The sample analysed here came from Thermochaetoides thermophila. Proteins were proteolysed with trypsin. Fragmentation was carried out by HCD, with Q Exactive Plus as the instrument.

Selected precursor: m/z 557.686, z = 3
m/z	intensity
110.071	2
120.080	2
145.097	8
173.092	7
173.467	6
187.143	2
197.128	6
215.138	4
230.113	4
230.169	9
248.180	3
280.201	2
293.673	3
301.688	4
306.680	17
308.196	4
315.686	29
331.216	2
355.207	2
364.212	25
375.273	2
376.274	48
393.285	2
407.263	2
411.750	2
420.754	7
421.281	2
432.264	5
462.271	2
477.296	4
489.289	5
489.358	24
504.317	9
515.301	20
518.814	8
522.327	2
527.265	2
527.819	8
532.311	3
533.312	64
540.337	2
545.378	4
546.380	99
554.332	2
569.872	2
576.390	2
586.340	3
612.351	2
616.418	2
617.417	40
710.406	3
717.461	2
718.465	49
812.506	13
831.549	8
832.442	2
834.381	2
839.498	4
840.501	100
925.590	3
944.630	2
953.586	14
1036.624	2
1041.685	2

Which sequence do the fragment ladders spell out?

A precursor at m/z 557.686 with charge 3+ means a neutral mass of 1670.036 Da.

Series: y; read from: C-terminus; start: water plus a proton (19.018):
y1 376.274: +357.256 = K(+229.16)
y2 489.358: +113.084 = L/I
y3 546.380: +57.022 = G
y4 617.417: +71.037 = A
y5 718.465: +101.048 = T
y6 831.549: +113.084 = L/I
y7 944.630: +113.081 = L/I
y8 1041.685: +97.055 = P
Interval from the last y ion to the full peptide (MH+): 629.36 = an unassigned stretch

Starting from a proton (1.007), the b series reads from the N-terminus:
b1 331.216: +330.209 = T with the terminal +229.16
b2 432.264: +101.048 = T
b3 533.312: +101.048 = T
b ion 840.501: +307.189 = an unassigned stretch
b ion 953.586: +113.085 = L/I

The complement of y 1041.685 lies 97.05 from b 533.312: P

The matching peptide is [TMT6plex]-TTTPPLITAGLK[TMT6plex]; 1670.038 Da is its calculated mass. The mass differences alone cannot distinguish L from I.

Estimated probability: 0.99
Fragment matches: b(6) 840.50 | y(3) 546.38 | b(3) 533.31 | y(5) 718.47 | y(1) 376.27 | y(4) 617.42 | y(2) 489.36 | b(3)-H2O 515.30 | b(7) 953.59 | a(6) 812.51 | intact tag 230.17 | y(6) 831.55 | int(TA-CO) 145.10 | int(TA) 173.09 | int(IT-H2O) 197.13 | b(2) 432.26 | int(TAG) 230.11 | int(IT) 215.14 | int(PPL) 308.20 | a(7) 925.59 | b(4)-H2O 612.35 | b(1) 331.22 | y(9)^2 569.87 | y(7) 944.63 | b(8)-H2O 1036.62 | int(PPLIT) 522.33 | int(IT-CO) 187.14 | int(PPLI) 421.28 | y(8) 1041.69